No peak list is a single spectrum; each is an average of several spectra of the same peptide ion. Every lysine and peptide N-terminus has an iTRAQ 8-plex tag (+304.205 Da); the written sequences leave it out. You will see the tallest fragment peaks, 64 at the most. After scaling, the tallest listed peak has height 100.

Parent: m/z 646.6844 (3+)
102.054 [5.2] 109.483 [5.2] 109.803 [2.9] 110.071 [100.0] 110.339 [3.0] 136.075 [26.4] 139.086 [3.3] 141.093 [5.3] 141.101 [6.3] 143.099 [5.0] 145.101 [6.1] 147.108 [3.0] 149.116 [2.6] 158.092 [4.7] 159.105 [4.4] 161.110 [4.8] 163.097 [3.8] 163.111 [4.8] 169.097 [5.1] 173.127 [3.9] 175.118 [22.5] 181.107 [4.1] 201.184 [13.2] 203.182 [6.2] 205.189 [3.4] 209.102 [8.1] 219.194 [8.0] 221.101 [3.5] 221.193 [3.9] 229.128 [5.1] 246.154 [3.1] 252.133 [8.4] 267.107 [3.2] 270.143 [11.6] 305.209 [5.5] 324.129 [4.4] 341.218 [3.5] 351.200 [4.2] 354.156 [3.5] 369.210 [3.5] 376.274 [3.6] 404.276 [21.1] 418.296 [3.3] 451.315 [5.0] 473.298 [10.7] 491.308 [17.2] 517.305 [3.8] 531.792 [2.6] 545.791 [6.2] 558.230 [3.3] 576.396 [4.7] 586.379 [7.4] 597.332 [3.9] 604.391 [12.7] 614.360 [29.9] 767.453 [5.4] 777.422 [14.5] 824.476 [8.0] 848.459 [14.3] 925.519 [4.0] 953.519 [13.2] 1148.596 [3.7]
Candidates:
- VSIYGEHAYPATVAR, probability 99%
Modifications: only the fixed ones
Formula: C81[13C]7H136N23[15N]O25
Backbone bonds with an ion: 12 of 14
Protein: Actin-interacting protein 1-2 (AIP1-2, Q9LV35)
Taxon: Arabidopsis thaliana
Identified fragments:
175.118 → y1
246.154 → y2
517.305 → y5
614.360 → y6
777.422 → y7
848.459 → y8
404.276 → b1
491.308 → b2
604.391 → b3
767.453 → b4
824.476 → b5
953.519 → b6
545.791 → b7²⁺
158.092 → y1-NH3
229.128 → y2-NH3
597.332 → y6-NH3
473.298 → b2-H2O
586.379 → b3-H2O
576.396 → a3
925.519 → a6
141.101 → int PA-CO
169.097 → int PA
181.107 → int HA-CO
209.102 → int HA
252.133 → int PAT-H2O
267.107 → int EH
270.143 → int PAT
324.129 → int GEH
369.210 → int PATV
102.054 → Imm-E
110.071 → Imm-H
136.075 → Imm-Y
305.209 → whole tag

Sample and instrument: The sample was prepared from Arabidopsis thaliana. Precursor fragmentation: HCD.